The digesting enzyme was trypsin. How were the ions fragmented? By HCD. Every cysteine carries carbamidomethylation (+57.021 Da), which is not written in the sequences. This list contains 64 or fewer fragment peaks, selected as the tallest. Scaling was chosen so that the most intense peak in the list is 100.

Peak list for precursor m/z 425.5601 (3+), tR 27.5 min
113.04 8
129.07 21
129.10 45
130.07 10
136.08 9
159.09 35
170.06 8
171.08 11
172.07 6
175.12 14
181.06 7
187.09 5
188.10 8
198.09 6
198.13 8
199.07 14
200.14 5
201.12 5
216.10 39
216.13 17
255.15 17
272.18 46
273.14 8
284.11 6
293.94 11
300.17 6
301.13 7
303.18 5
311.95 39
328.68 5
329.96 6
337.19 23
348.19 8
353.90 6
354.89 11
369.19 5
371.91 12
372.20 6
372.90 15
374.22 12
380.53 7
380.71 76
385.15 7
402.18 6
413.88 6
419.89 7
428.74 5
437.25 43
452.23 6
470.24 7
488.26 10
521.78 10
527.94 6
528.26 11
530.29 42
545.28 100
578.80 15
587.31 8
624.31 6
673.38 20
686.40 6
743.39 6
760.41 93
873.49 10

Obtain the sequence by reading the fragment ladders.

For the precursor at m/z 425.5601 in charge state 3+, the neutral mass is 1273.658 Da.

We read the y series from the C-terminus, starting from water plus a proton (19.018):
y1 175.12: +156.10 = R
y2 303.18: +128.06 = Q
y3 374.22: +71.04 = A
y4 488.26: +114.04 = N
y5 545.28: +57.02 = G
y6 673.38: +128.10 = K
y7 760.41: +87.03 = S
y8 873.49: +113.08 = L/I
Step from the final y ion to the whole peptide (MH+): 401.18 = an unresolved gap

From a start of one proton (1.007), the b ions read from the N-terminal end:
b2 216.10: +215.09 = maybe N + T, or Q + S; order not shown
b3 402.18: +186.08 = W

Reading, N- to C-terminus: <gap 215.09>WLSKGNAQR (unresolved stretches are given as masses). Leu and Ile weigh the same, so both are written L.

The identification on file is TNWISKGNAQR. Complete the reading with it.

215.09 = TN (calculated 215.091)
The peptide's calculated mass is 1273.653 Da.

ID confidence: confident, 99%
Peaks accounted for: 545.28 is y5 | 760.41 is y7 | 380.71 is y7^2 | 272.18 is int WI-CO | 437.25 is y8^2 | 530.29 is y9^2 | 216.10 is b2 | 159.09 is immonium W | 337.19 is y6^2 | 673.38 is y6 | 216.13 is int SK | 578.80 is y10-NH3^2 | 199.07 is b2-NH3 | 175.12 is y1 | 374.22 is y3 | 488.26 is y4 | 873.49 is y8 | 521.78 is y9-NH3^2 | 188.10 is a2 | 273.14 is int NW-CO | 587.31 is y10^2 | 385.15 is b3-NH3 | 301.13 is int NW | 419.89 is parent-NH3^3 | 743.39 is y7-NH3 | 372.20 is y7-NH3^2 | 300.17 is int WI | 172.07 is int GN | 198.09 is b2-H2O | 402.18 is b3 | 303.18 is y2 | 328.68 is y6-NH3^2 | 201.12 is int IS